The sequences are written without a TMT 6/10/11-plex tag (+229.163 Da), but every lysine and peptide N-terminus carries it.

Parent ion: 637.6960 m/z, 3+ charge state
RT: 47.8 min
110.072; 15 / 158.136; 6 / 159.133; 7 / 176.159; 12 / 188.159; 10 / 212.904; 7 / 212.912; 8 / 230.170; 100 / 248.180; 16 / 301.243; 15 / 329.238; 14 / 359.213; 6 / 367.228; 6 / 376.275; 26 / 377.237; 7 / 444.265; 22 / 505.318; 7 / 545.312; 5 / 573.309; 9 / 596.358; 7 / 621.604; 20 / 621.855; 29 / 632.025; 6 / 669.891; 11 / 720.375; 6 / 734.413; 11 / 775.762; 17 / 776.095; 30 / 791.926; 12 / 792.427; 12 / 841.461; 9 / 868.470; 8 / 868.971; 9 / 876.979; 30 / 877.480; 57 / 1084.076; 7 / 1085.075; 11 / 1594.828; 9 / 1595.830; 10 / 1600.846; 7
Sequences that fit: {"VDEFSGANKEK": "secure"}
Molecular formula: C76[13C]12H142N17[15N]3O26; Calculated monoisotopic mass: 1910.0718 Da; Precursor mass error: -2.9 ppm; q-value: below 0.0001; Protein: Thioredoxin (TXN, O97508); Species: Equus caballus; Neutral mass: 1910.066 Da
Peak identities:
110.072; 15 ? / 158.136; 6 ? / 159.133; 7 ? / 176.159; 12 ? / 188.159; 10 ? / 212.904; 7 ? / 212.912; 8 ? / 230.170; 100 tag ion / 248.180; 16 ? / 301.243; 15 a1 / 329.238; 14 b1 / 359.213; 6 ? / 367.228; 6 ? / 376.275; 26 y1 / 377.237; 7 ? / 444.265; 22 b2 / 505.318; 7 y2 / 545.312; 5 a3 / 573.309; 9 b3 / 596.358; 7 y7²⁺ / 621.604; 20 ? / 621.855; 29 ? / 632.025; 6 p-NH3³⁺ / 669.891; 11 y8²⁺ / 720.375; 6 b4 / 734.413; 11 y9²⁺ / 775.762; 17 ? / 776.095; 30 ? / 791.926; 12 y10²⁺ / 792.427; 12 y10²⁺ isotope / 841.461; 9 ? / 868.470; 8 ? / 868.971; 9 ? / 876.979; 30 ? / 877.480; 57 ? / 1084.076; 7 ? / 1085.075; 11 ? / 1594.828; 9 ? / 1595.830; 10 ? / 1600.846; 7 ?

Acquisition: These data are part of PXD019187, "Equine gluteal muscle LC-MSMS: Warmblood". Species of origin: Equus caballus. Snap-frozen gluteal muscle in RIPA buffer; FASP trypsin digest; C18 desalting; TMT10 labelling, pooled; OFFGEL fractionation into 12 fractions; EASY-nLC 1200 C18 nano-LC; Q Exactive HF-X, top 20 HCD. Experimental condition: strain: Warmblood; material: gluteus medius muscle; mixed groups: myofibrillar myopathy and control horses in one TMT10 set; extract: RIPA buffer protein extract, tryptic peptides. The peptides result from digestion with trypsin.